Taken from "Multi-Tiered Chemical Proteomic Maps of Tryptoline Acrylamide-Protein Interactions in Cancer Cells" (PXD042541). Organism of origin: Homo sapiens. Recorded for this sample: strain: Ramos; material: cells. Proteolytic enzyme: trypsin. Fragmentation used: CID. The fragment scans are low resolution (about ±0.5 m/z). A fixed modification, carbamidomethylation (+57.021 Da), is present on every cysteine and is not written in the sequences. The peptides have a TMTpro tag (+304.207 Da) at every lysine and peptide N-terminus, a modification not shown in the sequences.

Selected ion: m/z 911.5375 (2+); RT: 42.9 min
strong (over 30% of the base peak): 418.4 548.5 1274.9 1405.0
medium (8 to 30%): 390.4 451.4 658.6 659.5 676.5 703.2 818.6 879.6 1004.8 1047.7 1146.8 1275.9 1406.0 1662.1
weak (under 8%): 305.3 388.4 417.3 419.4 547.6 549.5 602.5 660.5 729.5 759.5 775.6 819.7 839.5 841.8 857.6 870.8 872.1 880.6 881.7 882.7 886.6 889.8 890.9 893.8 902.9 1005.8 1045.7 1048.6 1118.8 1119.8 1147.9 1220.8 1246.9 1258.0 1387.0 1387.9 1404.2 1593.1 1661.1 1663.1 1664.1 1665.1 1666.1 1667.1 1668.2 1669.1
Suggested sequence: IPSTDTQVQPK, 99%
Modifications: only the fixed ones | Monoisotopic mass: 1821.0493 Da | Error: +6.1 ppm | Bond coverage: 8 of 10 | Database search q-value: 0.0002 | Protein: Cip1-interacting zinc finger protein (CIZ1, Q9ULV3) | Position in protein: 330-340 | Neutral mass: 1821.060 Da
Fragment annotation:
m/z 390.4: a1
m/z 418.4: b1
m/z 419.4: b1 13C
m/z 451.4: y1
m/z 548.5: y2
m/z 549.5: y2 13C
m/z 602.5: b3
m/z 658.6: y3-H2O
m/z 659.5: y3-NH3
m/z 660.5: y3-NH3 13C
m/z 676.5: y3
m/z 703.2: y10++
m/z 775.6: y4
m/z 818.6: b5
m/z 819.7: b5 13C
m/z 886.6: y5-NH3
m/z 1004.8: y6
m/z 1005.8: y6 13C
m/z 1047.7: b7
m/z 1048.6: b7 13C
m/z 1118.8: a8
m/z 1119.8: y7
m/z 1146.8: b8
m/z 1147.9: b8 13C
m/z 1220.8: y8
m/z 1246.9: a9
m/z 1274.9: b9
m/z 1275.9: b9 13C
m/z 1405.0: y10
m/z 1406.0: y10 13C